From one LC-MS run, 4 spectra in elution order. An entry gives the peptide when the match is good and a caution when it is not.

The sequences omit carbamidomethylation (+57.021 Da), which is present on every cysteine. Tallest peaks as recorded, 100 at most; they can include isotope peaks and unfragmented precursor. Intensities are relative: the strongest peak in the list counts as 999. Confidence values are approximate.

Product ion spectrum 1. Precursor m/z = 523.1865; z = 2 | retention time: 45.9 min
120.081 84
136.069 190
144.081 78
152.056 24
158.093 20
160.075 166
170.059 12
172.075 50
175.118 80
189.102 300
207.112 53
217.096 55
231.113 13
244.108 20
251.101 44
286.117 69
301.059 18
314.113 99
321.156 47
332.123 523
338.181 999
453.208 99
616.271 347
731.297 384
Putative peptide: unknown

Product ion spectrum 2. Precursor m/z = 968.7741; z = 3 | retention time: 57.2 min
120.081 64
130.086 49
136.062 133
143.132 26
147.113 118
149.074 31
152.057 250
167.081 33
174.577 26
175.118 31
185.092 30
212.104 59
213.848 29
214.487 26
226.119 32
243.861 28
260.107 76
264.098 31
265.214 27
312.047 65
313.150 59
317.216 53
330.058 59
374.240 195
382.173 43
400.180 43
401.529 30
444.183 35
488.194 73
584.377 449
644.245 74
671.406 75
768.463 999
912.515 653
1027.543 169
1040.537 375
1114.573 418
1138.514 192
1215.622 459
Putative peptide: no confident match

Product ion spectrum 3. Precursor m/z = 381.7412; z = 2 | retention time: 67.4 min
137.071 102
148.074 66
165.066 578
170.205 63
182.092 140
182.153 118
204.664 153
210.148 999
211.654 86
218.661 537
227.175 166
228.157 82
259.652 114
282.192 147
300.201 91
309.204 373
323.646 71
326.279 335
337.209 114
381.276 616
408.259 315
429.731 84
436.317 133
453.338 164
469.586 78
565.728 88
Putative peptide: unassigned

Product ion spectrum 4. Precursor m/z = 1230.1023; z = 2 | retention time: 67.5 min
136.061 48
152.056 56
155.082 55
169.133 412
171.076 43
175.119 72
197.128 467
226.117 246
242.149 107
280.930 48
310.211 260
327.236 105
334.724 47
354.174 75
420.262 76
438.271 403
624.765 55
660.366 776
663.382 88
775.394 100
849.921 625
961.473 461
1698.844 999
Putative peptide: unknown

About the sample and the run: The material is from Homo sapiens. The protease used was trypsin. The data come from Q Exactive Plus.